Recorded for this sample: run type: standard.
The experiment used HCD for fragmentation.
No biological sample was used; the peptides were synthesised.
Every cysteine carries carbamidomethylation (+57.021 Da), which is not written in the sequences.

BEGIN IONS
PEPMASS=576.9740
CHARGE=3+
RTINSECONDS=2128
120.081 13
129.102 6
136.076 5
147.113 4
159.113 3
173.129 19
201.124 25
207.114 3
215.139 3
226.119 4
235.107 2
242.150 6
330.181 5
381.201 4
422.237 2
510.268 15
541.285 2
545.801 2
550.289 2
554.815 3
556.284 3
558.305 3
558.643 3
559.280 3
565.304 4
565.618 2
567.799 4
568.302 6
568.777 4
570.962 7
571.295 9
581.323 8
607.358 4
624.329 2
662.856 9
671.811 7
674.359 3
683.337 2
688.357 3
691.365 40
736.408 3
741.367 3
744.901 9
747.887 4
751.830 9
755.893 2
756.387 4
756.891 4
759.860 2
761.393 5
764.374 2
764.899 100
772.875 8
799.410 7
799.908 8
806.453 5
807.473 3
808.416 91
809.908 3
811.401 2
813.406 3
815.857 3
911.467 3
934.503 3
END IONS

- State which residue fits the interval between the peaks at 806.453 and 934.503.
  The two peaks differ by 128.050; this matches glutamine (Q), residue mass 128.059.

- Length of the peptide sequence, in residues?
  15 residues long.

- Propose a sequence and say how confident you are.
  {"ISFGYNLQAQGKFQK": "confident"}

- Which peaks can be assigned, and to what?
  [(120.081, "Imm-F"), (129.102, "y1-H2O"), (136.076, "Imm-Y"), (147.113, "y1"), (173.129, "a2"), (201.124, "b2"), (207.114, "internal-SF-CO"), (235.107, "internal-SF"), (242.150, "internal-LQ"), (330.181, "b3-H2O"), (422.237, "y3"), (510.268, "y13 3+"), (571.295, "precursor-NH3 3+"), (581.323, "y10 2+"), (607.358, "y5"), (662.856, "y11 2+"), (691.365, "y12 2+"), (756.387, "y13-NH3 2+"), (756.891, "y13-NH3 2+ isotope"), (764.899, "y13 2+"), (799.410, "y14-H2O 2+"), (799.908, "y14-NH3 2+"), (806.453, "y7"), (808.416, "y14 2+"), (934.503, "y8")]